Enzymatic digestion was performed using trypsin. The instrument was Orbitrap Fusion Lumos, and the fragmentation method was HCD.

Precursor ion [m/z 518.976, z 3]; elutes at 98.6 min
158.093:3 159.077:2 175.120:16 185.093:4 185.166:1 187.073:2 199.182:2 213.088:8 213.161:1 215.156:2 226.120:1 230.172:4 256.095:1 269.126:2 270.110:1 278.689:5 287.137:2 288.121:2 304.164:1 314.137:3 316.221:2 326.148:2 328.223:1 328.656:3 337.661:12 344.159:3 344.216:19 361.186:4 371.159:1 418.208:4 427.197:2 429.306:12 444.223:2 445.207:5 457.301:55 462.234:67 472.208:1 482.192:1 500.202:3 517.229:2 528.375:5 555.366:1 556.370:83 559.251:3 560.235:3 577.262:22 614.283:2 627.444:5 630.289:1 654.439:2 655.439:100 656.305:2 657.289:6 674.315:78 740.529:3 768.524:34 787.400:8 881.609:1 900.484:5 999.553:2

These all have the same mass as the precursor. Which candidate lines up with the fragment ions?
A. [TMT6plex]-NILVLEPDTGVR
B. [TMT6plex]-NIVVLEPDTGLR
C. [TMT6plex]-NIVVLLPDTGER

C: [TMT6plex]-NIVVLLPDTGER. The counts of b and y ions that match are 3 for A, 9 for B and 16 for C.

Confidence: 99%
Matched peaks: y1 175.120, y2 304.164, y3 361.186, y4 462.234, y5 577.262, y6 674.315, y6^2+ 337.661, y7 787.400, y8 900.484, y9 999.553, b1 344.216, b2 457.301, b3 556.370, b4 655.439, b5 768.524, b6 881.609, y1-NH3 158.093, y2-NH3 287.137, y3-NH3 344.159, y4-H2O 444.223, y4-NH3 445.207, y5-H2O 559.251, y5-NH3 560.235, y6-H2O 656.305, y6-NH3 657.289, y6-H2O^2+ 328.656, a1 316.221, a2 429.306, a3 528.375, a4 627.444, a5 740.529, TG internal 159.077, PD-CO internal 185.093, IV-CO internal 185.166, GE internal 187.073, PD internal 213.088, IV internal 213.161, TGE-H2O internal 270.110, TGE internal 288.121, PDT internal 314.137, PDTG internal 371.159, PDTGE internal 500.202, whole tag 230.172